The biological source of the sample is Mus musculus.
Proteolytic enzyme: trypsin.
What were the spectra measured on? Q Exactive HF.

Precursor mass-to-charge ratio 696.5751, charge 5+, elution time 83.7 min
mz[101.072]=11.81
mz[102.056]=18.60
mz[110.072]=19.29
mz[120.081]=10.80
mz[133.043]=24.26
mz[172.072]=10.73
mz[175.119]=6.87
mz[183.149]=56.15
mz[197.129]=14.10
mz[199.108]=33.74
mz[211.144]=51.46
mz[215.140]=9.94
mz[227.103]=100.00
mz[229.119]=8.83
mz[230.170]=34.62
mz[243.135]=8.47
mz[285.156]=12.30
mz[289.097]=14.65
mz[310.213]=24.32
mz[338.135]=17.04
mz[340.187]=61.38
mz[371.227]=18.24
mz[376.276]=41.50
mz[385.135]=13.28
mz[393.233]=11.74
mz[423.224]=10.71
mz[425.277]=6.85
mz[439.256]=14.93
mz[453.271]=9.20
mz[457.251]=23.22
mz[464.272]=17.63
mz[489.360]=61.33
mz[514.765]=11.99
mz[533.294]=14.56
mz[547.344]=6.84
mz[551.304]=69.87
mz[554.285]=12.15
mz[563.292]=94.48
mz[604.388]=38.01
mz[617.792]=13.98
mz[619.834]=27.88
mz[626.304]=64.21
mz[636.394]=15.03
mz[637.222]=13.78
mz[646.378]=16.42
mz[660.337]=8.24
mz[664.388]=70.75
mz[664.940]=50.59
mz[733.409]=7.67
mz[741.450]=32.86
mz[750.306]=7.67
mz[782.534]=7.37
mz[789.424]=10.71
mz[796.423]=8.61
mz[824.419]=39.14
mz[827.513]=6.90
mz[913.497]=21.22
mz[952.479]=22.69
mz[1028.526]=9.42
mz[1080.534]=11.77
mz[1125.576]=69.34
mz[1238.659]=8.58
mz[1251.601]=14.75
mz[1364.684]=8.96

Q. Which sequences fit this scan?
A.
1. (+229.16)-YASIC(+57.02)QQNGIVPIVEPEILPDGDHDLK(+229.16)	confident, 99%

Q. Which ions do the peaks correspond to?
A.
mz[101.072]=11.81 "imm. Q"
mz[102.056]=18.60 "imm. E"
mz[110.072]=19.29 "imm. H"
mz[120.081]=10.80 "?"
mz[133.043]=24.26 "imm. C(cam)"
mz[172.072]=10.73 "int(NG)"
mz[175.119]=6.87 "?"
mz[183.149]=56.15 "int(PI-CO)"
mz[197.129]=14.10 "int(VP)"
mz[199.108]=33.74 "int(EP-CO)"
mz[211.144]=51.46 "int(PI)"
mz[215.140]=9.94 "int(EI-CO)"
mz[227.103]=100.00 "int(EP)"
mz[229.119]=8.83 "int(VE)"
mz[230.170]=34.62 "cleaved tag"
mz[243.135]=8.47 "int(EI)"
mz[285.156]=12.30 "int(NGI)"
mz[289.097]=14.65 "int(C(+57.02)Q)"
mz[310.213]=24.32 "int(IVP)"
mz[338.135]=17.04 "?"
mz[340.187]=61.38 "int(PEI)"
mz[371.227]=18.24 "y(4)^2"
mz[376.276]=41.50 "y(1)"
mz[385.135]=13.28 "int(PDGD)"
mz[393.233]=11.74 "b(1)"
mz[423.224]=10.71 "?"
mz[425.277]=6.85 "?"
mz[439.256]=14.93 "int(PIVE)"
mz[453.271]=9.20 "int(PEIL)"
mz[457.251]=23.22 "y(6)^2"
mz[464.272]=17.63 "b(2)"
mz[489.360]=61.33 "y(2)"
mz[514.765]=11.99 "y(7)^2"
mz[533.294]=14.56 "b(3)-H2O"
mz[547.344]=6.84 "?"
mz[551.304]=69.87 "b(3)"
mz[554.285]=12.15 "y(8)-H2O^2"
mz[563.292]=94.48 "y(8)^2"
mz[604.388]=38.01 "y(3)"
mz[617.792]=13.98 "?"
mz[619.834]=27.88 "y(9)^2"
mz[626.304]=64.21 "?"
mz[636.394]=15.03 "a(4)"
mz[637.222]=13.78 "int(PDGDHD)"
mz[646.378]=16.42 "b(4)-H2O"
mz[660.337]=8.24 "?"
mz[664.388]=70.75 "b(4)"
mz[664.940]=50.59 "?"
mz[733.409]=7.67 "?"
mz[741.450]=32.86 "y(4)"
mz[750.306]=7.67 "?"
mz[782.534]=7.37 "?"
mz[789.424]=10.71 "y(12)^2"
mz[796.423]=8.61 "a(5)"
mz[824.419]=39.14 "b(5)"
mz[827.513]=6.90 "?"
mz[913.497]=21.22 "y(6)"
mz[952.479]=22.69 "b(6)"
mz[1028.526]=9.42 "y(7)"
mz[1080.534]=11.77 "b(7)"
mz[1125.576]=69.34 "y(8)"
mz[1238.659]=8.58 "y(9)"
mz[1251.601]=14.75 "b(9)"
mz[1364.684]=8.96 "b(10)"

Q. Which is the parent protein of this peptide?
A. Fructose-bisphosphate aldolase C (Aldoc, P05063), residues 174 to 200; the same sequence is also encoded elsewhere (other genes: 2).